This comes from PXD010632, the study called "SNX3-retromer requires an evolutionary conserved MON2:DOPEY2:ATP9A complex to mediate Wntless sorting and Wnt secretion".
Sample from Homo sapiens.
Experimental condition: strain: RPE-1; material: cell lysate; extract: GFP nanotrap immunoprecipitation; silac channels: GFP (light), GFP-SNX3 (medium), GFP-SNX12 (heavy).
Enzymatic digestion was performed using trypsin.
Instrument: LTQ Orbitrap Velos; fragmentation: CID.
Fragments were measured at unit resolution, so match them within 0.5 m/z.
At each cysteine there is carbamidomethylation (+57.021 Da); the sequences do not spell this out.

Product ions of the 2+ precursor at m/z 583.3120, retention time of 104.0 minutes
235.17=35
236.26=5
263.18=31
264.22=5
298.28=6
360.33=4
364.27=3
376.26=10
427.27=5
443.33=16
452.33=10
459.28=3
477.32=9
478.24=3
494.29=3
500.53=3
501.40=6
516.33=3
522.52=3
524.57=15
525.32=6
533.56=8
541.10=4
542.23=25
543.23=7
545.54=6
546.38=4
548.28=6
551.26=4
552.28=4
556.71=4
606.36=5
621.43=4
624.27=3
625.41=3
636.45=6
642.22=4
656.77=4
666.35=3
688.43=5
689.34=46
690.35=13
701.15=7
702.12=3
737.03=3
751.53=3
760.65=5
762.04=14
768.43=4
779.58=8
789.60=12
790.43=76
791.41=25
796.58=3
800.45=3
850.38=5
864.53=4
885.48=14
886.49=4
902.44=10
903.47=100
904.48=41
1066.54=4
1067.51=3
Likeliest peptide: VYLTFDELR[+10.0083]
Est. probability: 99%
Monoisotopic mass: 1164.6054 Da
Precursor mass error: +3.4 ppm
Intensity explained: 70%
Source protein: Semaphorin-3C (SEMA3C, Q99985)
Species: Homo sapiens
Precursor neutral mass: 1164.609 Da
Order not shown by the fragments: L8-R9
Annotated peaks: a2+ (235.17) | b2+ (263.18) | y2+ (298.28) | b3+ (376.26) | y3+ (427.27) | y7-H2O++ (443.33) | y7++ (452.33) | b4-H2O+ (459.28) | b4+ (477.32) | b4+ 13C (478.24) | y4+ (542.23) | y4+ 13C (543.23) | b5-H2O+ (606.36) | b5+ (624.27) | y5+ (689.34) | y5+ 13C (690.35) | y6+ (790.43) | y6+ 13C (791.41) | b7-H2O+ (850.38) | y7-H2O+ (885.48) | y7+ (903.47) | y7+ 13C (904.48) | y8+ (1066.54)